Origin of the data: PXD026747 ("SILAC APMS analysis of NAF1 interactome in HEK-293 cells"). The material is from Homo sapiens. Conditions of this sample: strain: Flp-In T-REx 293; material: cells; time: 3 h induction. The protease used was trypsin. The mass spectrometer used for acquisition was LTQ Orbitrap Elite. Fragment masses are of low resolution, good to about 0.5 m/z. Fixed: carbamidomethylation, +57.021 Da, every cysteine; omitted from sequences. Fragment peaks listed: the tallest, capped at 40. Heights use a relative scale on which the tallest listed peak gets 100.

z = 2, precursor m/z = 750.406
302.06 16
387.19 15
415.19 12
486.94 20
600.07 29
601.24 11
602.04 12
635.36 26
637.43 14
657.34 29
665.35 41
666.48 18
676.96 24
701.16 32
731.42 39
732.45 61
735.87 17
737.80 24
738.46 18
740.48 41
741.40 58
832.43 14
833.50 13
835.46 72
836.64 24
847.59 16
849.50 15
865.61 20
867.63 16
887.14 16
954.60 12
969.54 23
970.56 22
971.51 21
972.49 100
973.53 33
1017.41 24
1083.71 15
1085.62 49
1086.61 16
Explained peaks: 635.36 (y5); 835.46 (y7); 972.49 (y8); 486.94 (y8++); 1085.62 (y9); 600.07 (y10++); 657.34 (y11++); 701.16 (y12++); 302.06 (b3); 415.19 (b4); 665.35 (b6); 865.61 (b8); 731.42 (y6-NH3); 387.19 (a4); 637.43 (a6); 741.40 (prec-H2O++); 666.48 (b6 iso1); 836.64 (y7 iso1); 973.53 (y8 iso1); 1086.61 (y9 iso1)
Likeliest peptide: VSDILHSIFSSYK[Label:2H(4)] - very strong, 99%
Chemical formula: C69H102[2H]4N16O21; Theoretical neutral mass: 1498.7970 Da; Intensity explained: 62%; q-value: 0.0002; Protein: Importin-5 (IPO5, O00410); Protein's organism: Homo sapiens; Neutral mass: 1498.797 Da